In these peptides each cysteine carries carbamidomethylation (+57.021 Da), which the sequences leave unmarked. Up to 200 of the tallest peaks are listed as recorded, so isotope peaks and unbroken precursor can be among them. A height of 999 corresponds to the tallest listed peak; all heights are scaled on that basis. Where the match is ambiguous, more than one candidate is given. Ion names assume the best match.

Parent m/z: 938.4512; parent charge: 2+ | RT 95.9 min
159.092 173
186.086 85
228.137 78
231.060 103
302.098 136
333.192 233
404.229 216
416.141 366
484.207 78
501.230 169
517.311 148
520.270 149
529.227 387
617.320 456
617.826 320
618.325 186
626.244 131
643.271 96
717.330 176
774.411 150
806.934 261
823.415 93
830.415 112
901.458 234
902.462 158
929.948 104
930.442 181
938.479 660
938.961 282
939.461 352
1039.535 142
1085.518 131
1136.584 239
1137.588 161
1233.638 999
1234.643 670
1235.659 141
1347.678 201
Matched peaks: 333.192: y2, 404.229: y3, 517.311: y4, 774.411: y7, 1039.535: y9, 520.270: y9^2+, 1136.584: y10, 1233.638: y11, 617.320: y11^2+, 1347.678: y12, 231.060: b2, 302.098: b3, 416.141: b4, 529.227: b5, 643.271: b6, 626.244: b6-17, 501.230: a5, 929.948: prec-17^2+, 186.086: int. AN, 159.092: imm W, 617.826: y11^2+ isotope, 618.325: y11^2+ 2nd isotope, 930.442: prec-17^2+ isotope, 1137.588: y10 isotope, 1234.643: y11 isotope
Best match: DDANLNPPHQAADIAWK
Chance of being right: 0.99
Alternative assignments: none found
Modified residues: none | Molecular formula: C82H122N24O27 | Monoisotopic mass: 1874.8911 Da | Bonds covered: 11 of 16 | Protein's organism: Aquifex aeolicus

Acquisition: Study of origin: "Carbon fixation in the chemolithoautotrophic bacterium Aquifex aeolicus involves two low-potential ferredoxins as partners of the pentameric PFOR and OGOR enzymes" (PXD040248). In terms of species, the sample is from Aquifex aeolicus. The sample: strain: VF5; material: cells; medium: SME mineral medium with thiosulfate under H2/CO2; time: late exponential phase; extract: total protein extract (5% SDS), S-Trap digestion. Digestion: trypsin. Spectra were recorded on Q Exactive using HCD fragmentation.